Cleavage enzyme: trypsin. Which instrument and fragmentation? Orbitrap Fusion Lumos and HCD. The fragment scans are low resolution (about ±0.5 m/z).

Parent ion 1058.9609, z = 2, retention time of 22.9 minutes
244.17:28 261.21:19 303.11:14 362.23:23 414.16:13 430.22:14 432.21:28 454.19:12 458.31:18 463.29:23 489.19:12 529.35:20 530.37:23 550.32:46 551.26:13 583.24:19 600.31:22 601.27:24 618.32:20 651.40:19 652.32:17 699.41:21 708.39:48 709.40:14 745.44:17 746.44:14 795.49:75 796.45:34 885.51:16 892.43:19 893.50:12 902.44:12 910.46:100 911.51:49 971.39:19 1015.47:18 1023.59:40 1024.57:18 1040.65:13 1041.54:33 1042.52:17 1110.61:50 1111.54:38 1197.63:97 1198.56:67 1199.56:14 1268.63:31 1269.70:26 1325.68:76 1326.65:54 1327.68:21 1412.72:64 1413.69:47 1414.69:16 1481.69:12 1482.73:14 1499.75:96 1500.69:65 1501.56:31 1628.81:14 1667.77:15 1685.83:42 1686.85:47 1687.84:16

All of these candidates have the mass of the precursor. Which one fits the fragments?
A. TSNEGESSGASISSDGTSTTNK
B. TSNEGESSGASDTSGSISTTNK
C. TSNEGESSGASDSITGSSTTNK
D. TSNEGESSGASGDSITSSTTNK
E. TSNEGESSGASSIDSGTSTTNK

TSNEGESSGASSIDSGTSTTNK (E).

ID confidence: 99%
Peak labels:
- y2, 261.21
- y3, 362.23
- y4, 463.29
- y5, 550.32
- y6, 651.40
- y7, 708.39
- y8, 795.49
- y9, 910.46
- y10, 1023.59
- y11, 1110.61
- y12, 1197.63
- y13, 1268.63
- y14, 1325.68
- y15, 1412.72
- y16, 1499.75
- y17, 1628.81
- y18, 1685.83
- b3, 303.11
- b4, 432.21
- b5, 489.19
- b6, 618.32
- y2-NH3, 244.17
- y16-H2O, 1481.69
- y16-NH3, 1482.73
- y18-H2O, 1667.77
- b4-H2O, 414.16
- b6-H2O, 600.31
- b6-NH3, 601.27
- b10-H2O, 902.44
- a10 or y9-H2O, 892.43
- y5 isotope, 551.26
- y7 isotope, 709.40
- y8 isotope, 796.45
- y9 isotope, 911.51
- y10 isotope, 1024.57
- y11 isotope, 1111.54
- y12 isotope, 1198.56
- y13 isotope, 1269.70
- y14 isotope, 1326.65
- y15 isotope, 1413.69
- y16 isotope, 1500.69
- y18 isotope, 1686.85